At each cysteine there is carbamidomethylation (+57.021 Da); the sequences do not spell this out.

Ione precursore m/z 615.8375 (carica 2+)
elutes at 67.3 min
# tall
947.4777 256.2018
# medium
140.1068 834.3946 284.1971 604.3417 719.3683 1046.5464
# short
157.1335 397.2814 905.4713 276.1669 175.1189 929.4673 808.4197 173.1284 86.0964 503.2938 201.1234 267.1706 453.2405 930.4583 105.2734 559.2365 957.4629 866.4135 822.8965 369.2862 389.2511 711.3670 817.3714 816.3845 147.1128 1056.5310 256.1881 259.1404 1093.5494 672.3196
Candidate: K[Propionyl]VIDDTNITR - 80% / [Propionyl]-KVIDDTNITR - 10%
Neutral mass: 1229.660 Da
Peaks accounted for, taking the likeliest candidate:
- 86.0964: imm(L/I)
- 157.1335: a1
- 175.1189: y1
- 256.2018: a2
- 259.1404: y2-NH3
- 267.1706: b2-NH3
- 276.1669: y2
- 284.1971: b2
- 369.2862: a3
- 389.2511: y3
- 397.2814: b3
- 503.2938: y4
- 604.3417: y5
- 719.3683: y6
- 816.3845: y7-H2O
- 817.3714: y7-NH3
- 834.3946: y7
- 929.4673: y8-H2O
- 930.4583: y8-NH3
- 947.4777: y8
- 1046.5464: y9

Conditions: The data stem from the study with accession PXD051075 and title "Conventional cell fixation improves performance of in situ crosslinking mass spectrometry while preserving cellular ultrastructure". The study covers Escherichia coli and Homo sapiens. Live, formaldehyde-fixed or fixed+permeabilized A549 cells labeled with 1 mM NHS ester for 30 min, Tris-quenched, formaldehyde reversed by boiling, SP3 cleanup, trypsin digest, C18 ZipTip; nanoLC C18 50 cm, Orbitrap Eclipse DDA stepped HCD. The sample: strain: A549; material: cells; treatment: no fixation; dose: 1 mM labeling reagent; time: 30 min labeling; medium: Ham's F-12K with 10% FBS. Peptides were generated by digestion with trypsin. Fragmentation by HCD; spectra measured on Orbitrap Eclipse.